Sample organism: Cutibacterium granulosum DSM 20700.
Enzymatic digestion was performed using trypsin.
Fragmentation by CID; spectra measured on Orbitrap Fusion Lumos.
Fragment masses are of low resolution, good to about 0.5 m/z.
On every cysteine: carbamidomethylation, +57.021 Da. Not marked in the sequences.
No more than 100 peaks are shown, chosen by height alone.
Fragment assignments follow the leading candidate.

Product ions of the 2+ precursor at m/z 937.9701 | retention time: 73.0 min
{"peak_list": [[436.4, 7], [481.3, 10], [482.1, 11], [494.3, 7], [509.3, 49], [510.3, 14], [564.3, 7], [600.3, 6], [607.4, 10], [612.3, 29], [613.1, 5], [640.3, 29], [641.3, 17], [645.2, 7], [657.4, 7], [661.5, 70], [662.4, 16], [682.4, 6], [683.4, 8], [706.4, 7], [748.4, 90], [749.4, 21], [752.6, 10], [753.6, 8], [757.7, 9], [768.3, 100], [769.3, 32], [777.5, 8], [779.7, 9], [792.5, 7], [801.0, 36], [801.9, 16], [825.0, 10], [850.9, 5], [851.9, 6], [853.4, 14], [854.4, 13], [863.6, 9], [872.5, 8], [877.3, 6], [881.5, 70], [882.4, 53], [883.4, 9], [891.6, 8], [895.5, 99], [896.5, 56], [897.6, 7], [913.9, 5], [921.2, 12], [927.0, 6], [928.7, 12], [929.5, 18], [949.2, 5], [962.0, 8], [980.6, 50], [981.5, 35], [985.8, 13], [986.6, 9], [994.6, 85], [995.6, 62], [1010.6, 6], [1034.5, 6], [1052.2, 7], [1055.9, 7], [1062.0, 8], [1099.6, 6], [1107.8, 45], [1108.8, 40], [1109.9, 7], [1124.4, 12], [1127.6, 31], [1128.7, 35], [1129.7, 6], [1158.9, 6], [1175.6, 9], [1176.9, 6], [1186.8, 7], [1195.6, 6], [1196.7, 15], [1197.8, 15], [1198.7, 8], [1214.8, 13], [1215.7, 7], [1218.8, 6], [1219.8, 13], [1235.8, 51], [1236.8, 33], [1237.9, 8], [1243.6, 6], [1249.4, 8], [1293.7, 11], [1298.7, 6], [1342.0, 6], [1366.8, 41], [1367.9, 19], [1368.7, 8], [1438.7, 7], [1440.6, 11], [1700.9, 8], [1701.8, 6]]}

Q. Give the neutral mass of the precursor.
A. Subtract 1.00728 from the m/z and multiply the result by 2: 1873.926 Da.

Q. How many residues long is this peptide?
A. Its length is 15 residues.

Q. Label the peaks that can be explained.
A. 481.3 a4, 509.3 b4, 510.3 b4 M+1, 612.3 a5, 640.3 b5, 661.5 y5, 662.4 y5 M+1, 748.4 y6, 749.4 y6 M+1, 752.6 y12++, 768.3 b6, 769.3 b6 M+1, 801.0 y13++, 853.4 a7, 881.5 b7, 895.5 y7, 896.5 y7 M+1, 980.6 b8, 981.5 b8 M+1, 994.6 y8, 995.6 y8 M+1, 1099.6 a9, 1107.8 y9, 1108.8 y9 M+1, 1127.6 b9, 1196.7 b10-H2O, 1214.8 b10, 1215.7 b10 M+1, 1218.8 y10-NH3, 1235.8 y10, 1236.8 y10 M+1, 1293.7 b11-H2O, 1366.8 y11, 1367.9 y11 M+1, 1440.6 b12, 1700.9 b14, 1701.8 b14 M+1

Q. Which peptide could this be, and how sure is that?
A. [Gln->pyro-Glu]-QYPHMQIVFSPEFLR (secure)

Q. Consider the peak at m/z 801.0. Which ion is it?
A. Peak at m/z 801.0, assigned y13++: the last 13 residues (PHMQIVFSPEFLR), charge 2+.

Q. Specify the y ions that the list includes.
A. y5, y6, y7, y8, y9, y10, y11, y12 and y13.

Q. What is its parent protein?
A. UDP-glucose 6-dehydrogenase (H641_07752, U1F8A5), residues 130 to 144; the same sequence is also encoded elsewhere (other genes: 2).